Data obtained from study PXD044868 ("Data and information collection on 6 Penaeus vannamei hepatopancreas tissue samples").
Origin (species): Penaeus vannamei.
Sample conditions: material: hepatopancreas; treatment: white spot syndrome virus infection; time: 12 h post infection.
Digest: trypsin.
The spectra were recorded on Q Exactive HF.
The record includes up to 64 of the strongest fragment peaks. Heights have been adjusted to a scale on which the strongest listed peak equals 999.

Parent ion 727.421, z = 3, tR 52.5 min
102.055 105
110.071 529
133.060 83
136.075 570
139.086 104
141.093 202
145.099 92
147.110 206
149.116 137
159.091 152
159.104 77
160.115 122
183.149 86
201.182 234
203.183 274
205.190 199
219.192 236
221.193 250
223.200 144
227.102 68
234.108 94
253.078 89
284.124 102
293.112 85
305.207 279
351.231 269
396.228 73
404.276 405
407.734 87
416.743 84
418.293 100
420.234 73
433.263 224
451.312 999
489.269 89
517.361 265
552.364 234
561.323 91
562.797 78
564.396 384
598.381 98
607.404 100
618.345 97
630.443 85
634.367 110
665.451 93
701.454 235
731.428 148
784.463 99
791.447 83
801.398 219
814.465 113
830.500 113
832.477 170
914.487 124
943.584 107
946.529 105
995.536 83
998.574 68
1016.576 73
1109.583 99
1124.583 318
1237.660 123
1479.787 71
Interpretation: [iTRAQ8plex]-QQGLTYEILEHLK[iTRAQ8plex]
Confidence in the match: 99%
Modified residues: an iTRAQ 8-plex tag on the N-terminus and an iTRAQ 8-plex tag on K13 | Molecular formula: C85[13C]14H162N24[15N]2O28 | Calculated monoisotopic mass: 2179.2462 Da | Backbone bonds with an ion: 12 of 12 | Protein: Uncharacterized protein (C7M84_008995, A0A3R7MC62) | Protein positions: 352-364 | Organism: Penaeus vannamei | Measured neutral mass: 2179.241 Da | Residues the ladder does not order: none
Explained peaks: 451.31 [y1], 136.08 [Imm-Y], 110.07 [Imm-H], 564.40 [y2], 1124.58 [b7], 305.21 [cleaved tag], 351.23 [y3^2], 701.45 [y3], 433.26 [b1], 832.48 [b5], 731.43 [b4], 1237.66 [b8], 830.50 [y4], 814.47 [b5-18], 943.58 [y5], 102.06 [Imm-E], 618.35 [b3], 561.32 [b2], 293.11 [int YE], 995.54 [b6], 1479.79 [b10]